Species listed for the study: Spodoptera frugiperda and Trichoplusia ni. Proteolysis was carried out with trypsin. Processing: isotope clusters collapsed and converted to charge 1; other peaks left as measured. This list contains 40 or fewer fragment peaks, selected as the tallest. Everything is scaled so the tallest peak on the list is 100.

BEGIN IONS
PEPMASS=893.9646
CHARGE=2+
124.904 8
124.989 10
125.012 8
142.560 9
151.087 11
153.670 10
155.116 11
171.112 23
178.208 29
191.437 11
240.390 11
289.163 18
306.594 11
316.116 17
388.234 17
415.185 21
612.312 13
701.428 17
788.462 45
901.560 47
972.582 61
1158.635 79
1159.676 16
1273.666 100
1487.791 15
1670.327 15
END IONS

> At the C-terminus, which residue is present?
Arginine, i.e. R.

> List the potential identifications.
VAEDVDGEALSTLVVNR, probability 0.99

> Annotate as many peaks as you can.
ion	m/z
y(12)	1273.666
y(11)	1158.635
y(9)	972.582
y(8)	901.560
y(7)	788.462
b(2)	171.112
b(4)	415.185
y(2)	289.163
y(3)	388.234
y(6)	701.428
int. AED	316.116
y(14)	1487.791

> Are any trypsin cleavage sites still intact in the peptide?
Missed cleavages: none.

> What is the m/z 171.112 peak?
The signal at m/z 171.112 is annotated b(2): the first 2 residues (VA), charge 1+.

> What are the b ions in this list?
b2 and b4.